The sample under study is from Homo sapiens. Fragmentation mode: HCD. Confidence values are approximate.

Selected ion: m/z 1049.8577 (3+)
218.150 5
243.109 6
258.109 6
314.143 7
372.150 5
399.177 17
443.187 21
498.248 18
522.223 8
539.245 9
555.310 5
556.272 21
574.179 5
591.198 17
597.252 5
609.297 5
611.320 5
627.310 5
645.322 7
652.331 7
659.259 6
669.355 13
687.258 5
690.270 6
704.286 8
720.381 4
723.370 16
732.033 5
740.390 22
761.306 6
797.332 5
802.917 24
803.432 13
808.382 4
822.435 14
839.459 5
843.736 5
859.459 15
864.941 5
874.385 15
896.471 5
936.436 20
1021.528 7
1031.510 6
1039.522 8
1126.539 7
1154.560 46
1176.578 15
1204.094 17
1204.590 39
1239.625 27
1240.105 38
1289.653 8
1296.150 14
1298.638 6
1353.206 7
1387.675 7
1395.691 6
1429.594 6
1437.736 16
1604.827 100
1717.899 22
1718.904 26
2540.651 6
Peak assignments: 218.15 is y2, 243.11 is int(NQ), 258.11 is int(QE), 314.14 is b3, 372.15 is int(NQE), 443.19 is b4, 539.25 is b5-NH3, 556.27 is b5, 652.33 is b6-NH3, 669.36 is b6, 723.37 is b7-NH3, 740.39 is b7, 802.92 is y15(2+), 822.44 is b8-NH3, 839.46 is b8, 859.46 is y16(2+), 896.47 is b9, 1021.53 is y10-H2O, 1039.52 is y10, 1154.56 is y21(2+), 1176.58 is y11, 1204.09 is y22(2+), 1204.59 is y22(2+) isotope, 1239.63 is y23(2+), 1289.65 is y12, 1296.15 is y24(2+), 1604.83 is y15, 1717.90 is y16, 1718.90 is y16 isotope
Peptide candidates:
1) ANQELLAVGC[Carbamidomethyl]C[Carbamidomethyl]NVLPAFLHC[Carbamidomethyl]FATSAALAK via the M+1 peak | 0.90
Matched intensity: 63%
Cleavages seen: 13 of 28
Source protein: Sulfate anion transporter 1 (SLC26A1, Q9H2B4)
Residues: 373-401
Protein's organism: Homo sapiens
Neutral mass: 3146.551 Da (M+1 peak)
Residues the ladder does not order: A1-Q3, C10-V13, P15-F17, C20-L27, A28-K29